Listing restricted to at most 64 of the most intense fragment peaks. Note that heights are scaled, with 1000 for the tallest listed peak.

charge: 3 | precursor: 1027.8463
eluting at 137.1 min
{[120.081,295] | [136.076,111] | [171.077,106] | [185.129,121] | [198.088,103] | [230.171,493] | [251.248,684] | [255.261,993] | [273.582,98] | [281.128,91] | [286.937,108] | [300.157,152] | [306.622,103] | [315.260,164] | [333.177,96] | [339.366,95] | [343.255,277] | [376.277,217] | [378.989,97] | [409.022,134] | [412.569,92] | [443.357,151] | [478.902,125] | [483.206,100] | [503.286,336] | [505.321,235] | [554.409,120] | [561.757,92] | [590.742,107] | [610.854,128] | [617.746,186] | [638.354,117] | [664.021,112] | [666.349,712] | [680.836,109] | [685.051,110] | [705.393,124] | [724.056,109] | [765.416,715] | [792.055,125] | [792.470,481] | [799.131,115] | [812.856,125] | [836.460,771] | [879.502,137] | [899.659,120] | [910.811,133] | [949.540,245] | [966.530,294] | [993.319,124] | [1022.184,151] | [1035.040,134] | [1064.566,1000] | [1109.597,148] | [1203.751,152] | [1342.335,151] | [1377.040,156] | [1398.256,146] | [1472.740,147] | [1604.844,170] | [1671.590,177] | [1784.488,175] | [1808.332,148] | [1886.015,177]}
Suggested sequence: [TMT6plex]-LC[Carbamidomethyl]YVALDFEQEM[Oxidation]QTAASSSSLEK[TMT6plex]
Confidence: confident, 99%
Organism: Mytilus galloprovincialis
Peaks accounted for: {"376.28": "y1", "505.32": "y2", "792.47": "y5", "879.50": "y6", "966.53": "y7", "343.26": "b1", "503.29": "b2", "666.35": "b3", "765.42": "b4", "836.46": "b5", "949.54": "b6", "1064.57": "b7", "315.26": "a1", "638.35": "a3", "185.13": "internal AL", "300.16": "internal ALD", "120.08": "immonium F", "136.08": "immonium Y", "230.17": "cleaved tag"}

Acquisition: In terms of species, the sample is from Mytilus galloprovincialis. The sample: run type: fraction series; material: hemocytes; tmt mix: 5 control and 5 Vibrio splendidus infected pools; fraction: high pH fraction 6. Protease for the digest: trypsin. Data acquired on LTQ Orbitrap Elite.